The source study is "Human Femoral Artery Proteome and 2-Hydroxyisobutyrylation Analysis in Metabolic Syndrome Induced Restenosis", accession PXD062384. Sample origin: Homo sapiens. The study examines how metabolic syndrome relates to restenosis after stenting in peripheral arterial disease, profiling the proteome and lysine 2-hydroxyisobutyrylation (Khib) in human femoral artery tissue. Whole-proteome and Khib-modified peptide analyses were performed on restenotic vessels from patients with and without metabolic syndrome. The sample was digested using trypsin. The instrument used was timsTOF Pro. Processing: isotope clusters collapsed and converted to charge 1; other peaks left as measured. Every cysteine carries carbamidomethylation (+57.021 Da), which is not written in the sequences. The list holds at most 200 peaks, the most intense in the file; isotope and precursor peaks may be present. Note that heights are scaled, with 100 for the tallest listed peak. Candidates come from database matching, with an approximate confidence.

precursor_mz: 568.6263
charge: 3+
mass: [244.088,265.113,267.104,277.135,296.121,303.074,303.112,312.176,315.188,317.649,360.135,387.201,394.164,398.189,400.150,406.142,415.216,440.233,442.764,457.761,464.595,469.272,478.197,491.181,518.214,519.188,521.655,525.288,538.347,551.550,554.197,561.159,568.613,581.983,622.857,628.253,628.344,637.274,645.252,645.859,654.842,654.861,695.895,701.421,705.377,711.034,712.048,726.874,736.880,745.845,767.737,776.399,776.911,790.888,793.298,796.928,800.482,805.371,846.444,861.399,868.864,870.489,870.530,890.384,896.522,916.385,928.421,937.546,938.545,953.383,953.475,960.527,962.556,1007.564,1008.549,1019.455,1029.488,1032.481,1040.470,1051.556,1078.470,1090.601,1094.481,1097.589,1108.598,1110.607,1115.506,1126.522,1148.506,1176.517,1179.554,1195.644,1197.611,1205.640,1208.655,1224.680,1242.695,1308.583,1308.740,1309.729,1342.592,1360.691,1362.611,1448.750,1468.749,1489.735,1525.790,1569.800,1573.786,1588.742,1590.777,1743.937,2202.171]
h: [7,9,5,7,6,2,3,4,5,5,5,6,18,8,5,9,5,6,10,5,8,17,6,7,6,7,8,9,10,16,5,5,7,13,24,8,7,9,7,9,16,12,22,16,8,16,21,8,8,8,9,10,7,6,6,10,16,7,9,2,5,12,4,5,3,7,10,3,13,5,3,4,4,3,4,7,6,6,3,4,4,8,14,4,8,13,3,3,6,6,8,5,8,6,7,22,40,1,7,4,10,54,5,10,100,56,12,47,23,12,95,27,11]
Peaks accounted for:
* 312.176 = y2
* 538.347 = y4
* 701.421 = y5
* 800.482 = y6
* 937.546 = y7
* 469.272 = y7++
* 1197.611 = y9
* 1360.691 = y10
* 1489.735 = y11
* 1590.777 = y12
* 525.288 = y8-NH3++
* 1148.506 = b9-H2O
* 394.164 = internal TEY
Peptide matches:
* ITEYMEHVYLIHR | firm
Modifications: none | Molecular formula: C78H118N20O21S | Matched intensity: 24% | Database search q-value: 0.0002 | Protein's organism: Homo sapiens | Measured neutral mass: 1702.857 Da | Order not shown by the fragments: M5-E6, H12-R13